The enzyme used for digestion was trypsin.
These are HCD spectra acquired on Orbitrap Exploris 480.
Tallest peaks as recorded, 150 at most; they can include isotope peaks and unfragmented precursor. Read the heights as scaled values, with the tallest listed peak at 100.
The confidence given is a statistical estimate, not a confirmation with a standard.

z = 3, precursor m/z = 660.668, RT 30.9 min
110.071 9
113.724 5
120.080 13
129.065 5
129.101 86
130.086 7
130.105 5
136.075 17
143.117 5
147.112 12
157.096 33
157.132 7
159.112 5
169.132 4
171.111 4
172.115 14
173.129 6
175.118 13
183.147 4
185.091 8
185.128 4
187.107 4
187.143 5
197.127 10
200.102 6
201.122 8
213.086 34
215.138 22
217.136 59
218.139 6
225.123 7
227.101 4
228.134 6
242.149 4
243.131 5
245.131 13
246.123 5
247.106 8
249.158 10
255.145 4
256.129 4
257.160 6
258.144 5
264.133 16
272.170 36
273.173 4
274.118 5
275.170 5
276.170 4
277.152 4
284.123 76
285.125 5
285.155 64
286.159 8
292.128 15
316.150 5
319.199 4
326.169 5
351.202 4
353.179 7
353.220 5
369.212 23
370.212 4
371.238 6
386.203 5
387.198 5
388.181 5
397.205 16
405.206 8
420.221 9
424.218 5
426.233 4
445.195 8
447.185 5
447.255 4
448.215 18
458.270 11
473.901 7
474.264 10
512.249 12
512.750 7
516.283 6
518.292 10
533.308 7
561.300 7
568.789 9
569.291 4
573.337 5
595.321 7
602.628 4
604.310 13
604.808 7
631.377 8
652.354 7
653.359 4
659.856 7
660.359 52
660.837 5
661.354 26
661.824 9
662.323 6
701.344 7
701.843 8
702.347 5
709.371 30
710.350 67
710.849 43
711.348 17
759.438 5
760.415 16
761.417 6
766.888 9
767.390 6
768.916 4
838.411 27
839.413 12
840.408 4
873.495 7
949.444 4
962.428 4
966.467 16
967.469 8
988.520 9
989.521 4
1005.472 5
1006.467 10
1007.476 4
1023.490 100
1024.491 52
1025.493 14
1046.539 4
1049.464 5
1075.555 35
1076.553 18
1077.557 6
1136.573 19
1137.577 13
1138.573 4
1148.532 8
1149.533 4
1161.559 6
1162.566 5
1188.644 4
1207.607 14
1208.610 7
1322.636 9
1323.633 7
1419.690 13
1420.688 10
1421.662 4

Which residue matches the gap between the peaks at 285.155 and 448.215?
The gap equals 163.060 and corresponds to tyrosine (Y), which has a residue mass of 163.063.

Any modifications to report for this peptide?
None.

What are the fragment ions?
110.07	imm. H
129.10	a2
130.11	a2 13C
136.08	imm. Y
143.12	internal IG-CO
157.10	b2
157.13	internal AI-CO
159.11	internal SV-CO
169.13	internal VP-CO
171.11	internal IG
175.12	y1
185.09	internal PD-CO
185.13	internal AI
187.11	internal SV
197.13	internal VP
213.09	internal PD
228.13	internal VQ
242.15	internal AIG
249.16	internal YL-CO
255.15	y2-NH3
257.16	a3
264.13	internal QY-CO
272.17	y2
273.17	y2 13C
277.15	internal YL
284.12	internal PDA
285.13	internal PDA 13C
285.16	b3
286.16	b3 13C
292.13	internal QY
326.17	internal LPD
371.24	y3
397.21	internal LPDA
420.22	a4
448.22	b4
458.27	y4
512.25	y10^2
512.75	y10^2 13C
533.31	a5
561.30	b5
568.79	y11^2
569.29	y11^2 13C
595.32	y5
604.31	y12^2
604.81	y12^2 13C
652.35	y6
653.36	y6 13C
701.34	y14-H2O^2
701.84	y14-NH3^2
702.35	y14-NH3^2 13C
709.37	y7
710.35	y14^2
710.85	y14^2 13C
711.35	y14^2 13C2
766.89	y15^2
767.39	y15^2 13C
838.41	y8
839.41	y8 13C
949.44	y9-NH3
966.47	y9
967.47	y9 13C
1005.47	y10-H2O
1006.47	y10-NH3
1007.48	y10-NH3 13C
1023.49	y10
1024.49	y10 13C
1025.49	y10 13C2
1136.57	y11
1137.58	y11 13C
1138.57	y11 13C2
1207.61	y12
1208.61	y12 13C
1322.64	y13
1323.63	y13 13C
1419.69	y14
1420.69	y14 13C

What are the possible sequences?
* GVQYLPDAIGQEGGHSVPR, 99%

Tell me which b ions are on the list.
b2, b3, b4 and b5.

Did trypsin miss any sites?
No site was missed.

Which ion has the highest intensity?
The annotation at m/z 1023.490 is y10, which stands for the last 10 residues (GQEGGHSVPR), charge 1+.

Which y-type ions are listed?
y1, y2, y3, y4, y5, y6, y7, y8, y9, y10, y11, y12, y13, y14 and y15.